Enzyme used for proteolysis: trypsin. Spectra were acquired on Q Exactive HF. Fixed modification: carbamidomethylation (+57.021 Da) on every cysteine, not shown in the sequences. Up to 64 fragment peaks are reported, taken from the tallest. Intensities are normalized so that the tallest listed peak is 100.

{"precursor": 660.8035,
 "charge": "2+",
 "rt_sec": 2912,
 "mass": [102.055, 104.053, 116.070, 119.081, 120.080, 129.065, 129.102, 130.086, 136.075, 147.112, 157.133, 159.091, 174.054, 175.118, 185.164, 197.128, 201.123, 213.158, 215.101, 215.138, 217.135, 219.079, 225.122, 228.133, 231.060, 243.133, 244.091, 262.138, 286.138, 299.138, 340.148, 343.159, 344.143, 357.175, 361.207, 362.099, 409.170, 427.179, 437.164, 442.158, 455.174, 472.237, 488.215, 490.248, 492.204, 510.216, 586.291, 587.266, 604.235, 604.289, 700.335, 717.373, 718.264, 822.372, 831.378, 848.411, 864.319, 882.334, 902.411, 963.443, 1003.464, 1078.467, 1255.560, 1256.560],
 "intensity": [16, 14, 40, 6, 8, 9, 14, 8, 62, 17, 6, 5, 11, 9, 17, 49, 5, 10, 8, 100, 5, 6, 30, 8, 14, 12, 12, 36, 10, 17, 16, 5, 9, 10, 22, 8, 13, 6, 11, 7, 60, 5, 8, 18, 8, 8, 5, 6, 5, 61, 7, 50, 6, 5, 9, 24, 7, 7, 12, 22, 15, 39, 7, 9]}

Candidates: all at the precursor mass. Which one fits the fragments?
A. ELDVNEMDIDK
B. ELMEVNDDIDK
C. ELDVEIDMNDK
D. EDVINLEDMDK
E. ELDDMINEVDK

Choice E (ELDDMINEVDK). For the b and y ions, the match counts are 6 for A, 5 for B, 5 for C, 3 for D and 10 for E.

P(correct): 99%
Ions assigned:
- 102.06: a1
- 104.05: imm. M
- 129.10: y1-H2O
- 130.09: y1-NH3
- 147.11: y1
- 215.10: int VD
- 215.14: a2
- 225.12: b2-H2O
- 228.13: int IN
- 231.06: int DD
- 243.13: b2
- 244.09: int NE
- 262.14: y2
- 340.15: b3-H2O
- 343.16: int NEV
- 344.14: int LDD
- 357.18: int INE
- 361.21: y3
- 362.10: int DDM
- 455.17: b4-H2O
- 472.24: y4-H2O
- 488.22: int MINE
- 490.25: y4
- 587.27: y5-NH3
- 604.29: y5
- 717.37: y6
- 848.41: y7
- 963.44: y8
- 1078.47: y9